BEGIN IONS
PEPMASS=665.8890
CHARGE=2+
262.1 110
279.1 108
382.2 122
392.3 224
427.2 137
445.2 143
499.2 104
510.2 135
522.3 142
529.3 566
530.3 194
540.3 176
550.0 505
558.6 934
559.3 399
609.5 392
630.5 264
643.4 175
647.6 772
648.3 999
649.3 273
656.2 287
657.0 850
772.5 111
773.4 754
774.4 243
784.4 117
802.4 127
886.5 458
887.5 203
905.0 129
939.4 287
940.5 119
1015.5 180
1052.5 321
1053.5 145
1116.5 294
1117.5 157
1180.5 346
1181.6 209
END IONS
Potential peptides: {"LTTELIMHIQK(+4)": "almost certain"}
Formula: C59H99[2H]4N15O17S; Intensity explained: 65%; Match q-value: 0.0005; Protein match: Interferon-induced GTP-binding protein Mx2 (MX2, P20592); Position in protein: 374-384; Order not fixed by the main ion series: I6-M7
Fragment assignments: {"y2-NH3": 262.1, "y2": 279.1, "y3": 392.3, "b4-H2O": 427.2, "b4": 445.2, "y8-H2O++": 499.2, "y4": 529.3, "y4 isotope": 530.3, "b5-H2O": 540.3, "y9++": 558.6, "y10++": 609.5, "prec-H2O++": 657.0, "y6": 773.4, "y6 isotope": 774.4, "b7-H2O": 784.4, "b7": 802.4, "y7": 886.5, "y7 isotope": 887.5, "b8": 939.4, "b8 isotope": 940.5, "y8": 1015.5, "b9": 1052.5, "b9 isotope": 1053.5, "y9": 1116.5, "y9 isotope": 1117.5, "b10": 1180.5, "b10 isotope": 1181.6}

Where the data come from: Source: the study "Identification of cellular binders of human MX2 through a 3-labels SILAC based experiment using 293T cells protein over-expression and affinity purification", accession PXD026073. Source species: Homo sapiens. Recorded for this sample: strain: 293T; material: cell lysate; extract: streptavidin affinity purification. The peptides come from proteins digested with trypsin. Acquired on LTQ Orbitrap Velos. Fragment tolerance: 0.5 m/z.